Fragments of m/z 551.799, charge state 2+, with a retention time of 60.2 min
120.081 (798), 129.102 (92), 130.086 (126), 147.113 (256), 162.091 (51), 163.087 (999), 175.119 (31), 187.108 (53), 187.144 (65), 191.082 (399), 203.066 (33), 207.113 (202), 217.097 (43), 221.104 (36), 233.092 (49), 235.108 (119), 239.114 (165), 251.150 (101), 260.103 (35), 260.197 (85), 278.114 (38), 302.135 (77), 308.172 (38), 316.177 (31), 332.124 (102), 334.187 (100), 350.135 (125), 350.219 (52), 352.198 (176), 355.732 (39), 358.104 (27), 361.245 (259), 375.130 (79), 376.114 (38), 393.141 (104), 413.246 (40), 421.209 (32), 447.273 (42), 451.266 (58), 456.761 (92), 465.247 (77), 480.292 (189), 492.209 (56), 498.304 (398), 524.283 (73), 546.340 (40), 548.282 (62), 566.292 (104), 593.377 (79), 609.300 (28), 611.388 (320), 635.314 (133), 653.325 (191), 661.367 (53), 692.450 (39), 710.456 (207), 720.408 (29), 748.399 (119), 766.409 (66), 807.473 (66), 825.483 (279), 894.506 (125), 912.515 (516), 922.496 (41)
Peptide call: (carb)-FSDVLHTIK - 99%
Mods: carbamylation on the N-terminus
Formula: C50H79N13O15
Theoretical neutral mass: 1101.5819 Da
Share of listed intensity explained: 77%
Order not fixed by the main ion series: none
Explained peaks: imm(F) = 120.081; y1-H2O = 129.102; y1-NH3 = 130.086; y1 = 147.113; a1 = 163.087; b1 = 191.082; internal SD = 203.066; internal HT-H2O = 221.104; internal HT = 239.114; internal LH = 251.150; b2-H2O = 260.103; y2 = 260.197; b2 = 278.114; internal SDV = 302.135; internal LHT-H2O = 334.187; internal VLH = 350.219; internal LHT = 352.198; y6++ = 355.732; y3 = 361.245; b3-H2O = 375.130; b3 = 393.141; y7++ = 413.246; internal VLHT = 451.266; y8++ = 456.761; internal DVLH = 465.247; y4-H2O = 480.292; b4 = 492.209; y4 = 498.304; y5-H2O = 593.377; y5 = 611.388; y6-H2O = 692.450; y6 = 710.456; y7-H2O = 807.473; y7 = 825.483; y8-H2O = 894.506; y8 = 912.515

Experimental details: Source organism: Homo sapiens. The sample: clinical group: histologically normal; time: adult; material: CD4+ T cells; extract: basic reversed-phase peptide fractionation; method: basic reversed-phase fractionation, LTQ Orbitrap Elite; fraction: 18. enzyme=trypsin. Fragmentation = HCD.